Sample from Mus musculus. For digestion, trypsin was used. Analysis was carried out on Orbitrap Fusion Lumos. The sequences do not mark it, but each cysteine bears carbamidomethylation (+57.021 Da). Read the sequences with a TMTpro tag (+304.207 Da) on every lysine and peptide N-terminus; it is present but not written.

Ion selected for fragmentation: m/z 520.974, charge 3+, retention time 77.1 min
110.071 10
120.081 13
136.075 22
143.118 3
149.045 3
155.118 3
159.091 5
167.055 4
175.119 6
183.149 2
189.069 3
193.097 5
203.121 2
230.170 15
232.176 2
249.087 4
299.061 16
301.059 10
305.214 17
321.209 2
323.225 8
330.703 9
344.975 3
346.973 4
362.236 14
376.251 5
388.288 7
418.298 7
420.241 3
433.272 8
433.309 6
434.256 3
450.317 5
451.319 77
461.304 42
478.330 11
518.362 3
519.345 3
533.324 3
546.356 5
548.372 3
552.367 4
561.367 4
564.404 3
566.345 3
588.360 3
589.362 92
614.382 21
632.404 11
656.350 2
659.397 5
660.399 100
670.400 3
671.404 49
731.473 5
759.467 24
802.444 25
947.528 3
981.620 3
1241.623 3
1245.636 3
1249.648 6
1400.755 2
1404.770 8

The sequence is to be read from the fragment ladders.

The uncharged mass of the precursor at m/z 520.974 (3+) is 1559.900 Da.

The y series is read from the C-terminus and starts from water plus a proton (19.018):
y1 451.319: +432.301 = K(+304.21)
y2 614.382: +163.063 = Y
y3 671.404: +57.022 = G
y4 802.444: +131.040 = M
Subtracting the last y ion from MH+: 758.46 = residues left unassigned

In the b series, reading runs from the N-terminus and begins at a proton (1.007):
b1 362.236: +361.229 = G with the terminal +304.21
b2 461.304: +99.068 = V
b3 589.362: +128.058 = Q
b4 660.399: +71.037 = A
b5 759.467: +99.068 = V
b7 947.528: +188.061 = perhaps G + M, or S + T (order unknown)
Remainder from the last b ion to MH+ minus water: 595.37 = perhaps K(+304.21) + Y (order unknown)

Peptide: GVQAVMGYK | calculated mass: 1559.899 Da.

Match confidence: 0.99
Assignments: b4 = 660.399 | b3 = 589.362 | y1 = 451.319 | y3 = 671.404 | b2 = 461.304 | y4 = 802.444 | b5 = 759.467 | Y immonium = 136.075 | y2 = 614.382 | whole tag = 305.214 | b1 = 362.236 | a4 = 632.404 | a2 = 433.309 | a5 = 731.473 | a3 = 561.367 | internal-MG = 189.069 | b7 = 947.528